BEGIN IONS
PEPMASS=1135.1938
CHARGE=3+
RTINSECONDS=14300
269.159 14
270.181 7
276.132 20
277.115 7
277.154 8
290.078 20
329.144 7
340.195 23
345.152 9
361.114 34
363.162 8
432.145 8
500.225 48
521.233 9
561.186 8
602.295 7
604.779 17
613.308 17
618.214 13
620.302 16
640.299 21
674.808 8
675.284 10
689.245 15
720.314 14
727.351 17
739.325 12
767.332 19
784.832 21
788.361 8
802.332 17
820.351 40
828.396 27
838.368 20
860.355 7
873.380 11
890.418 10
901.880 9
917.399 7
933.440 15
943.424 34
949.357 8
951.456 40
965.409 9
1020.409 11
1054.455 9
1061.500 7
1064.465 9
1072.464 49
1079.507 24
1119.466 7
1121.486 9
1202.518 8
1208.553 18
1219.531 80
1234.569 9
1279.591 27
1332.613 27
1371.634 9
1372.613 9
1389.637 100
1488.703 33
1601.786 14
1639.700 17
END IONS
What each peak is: 269.159 = y2 | 340.195 = y3 | 500.225 = y4 | 613.308 = y5 | 727.351 = y6 | 828.396 = y7 | 943.424 = y8 | 1072.464 = y9 | 1219.531 = y10 | 1332.613 = y11 | 1389.637 = y12 | 1488.703 = y13 | 1601.786 = y14 | 276.132 = b2 | 363.162 = b3 | 521.233 = b5 | 620.302 = b6 | 767.332 = b7 | 838.368 = b8 | 951.456 = b9 | 1079.507 = b10 | 1208.553 = b11 | 1279.591 = b12 | 1639.700 = b15 | 1054.455 = y9-H2O | 1371.634 = y12-H2O | 1372.613 = y12-NH3 | 345.152 = b3-H2O | 602.295 = b6-H2O | 933.440 = b9-H2O | 1061.500 = b10-H2O | 270.181 = internal LVG | 277.115 = internal FE | 277.154 = internal YL | 290.078 = internal C(+57.02)E | 329.144 = internal QEA | 361.114 = internal EAC(+57.02)
Potential peptides: {"FQSSAVM(+15.99)ALQEAC(+57.02)EAYLVGLFEDTNLC(+57.02)AIH": 0.99}
Modifications: oxidation on M7, carbamidomethylation on C13 and carbamidomethylation on C27; Molecular formula: C148H227N37O49S3; Precursor error: +0.7 ppm; Explained intensity: 72%; Cleavages seen: 24 of 29; From protein: Histone H3.1 (H3C1, P68431); Location: 85-114; Stretches of unproven order: F1-Q2, S4-A5, C13-A15, I29-H30

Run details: The sample was taken from Homo sapiens. Sample conditions: material: cultured cells; medium: RPMI 1640 with 10% fetal calf serum. Fragmented by HCD.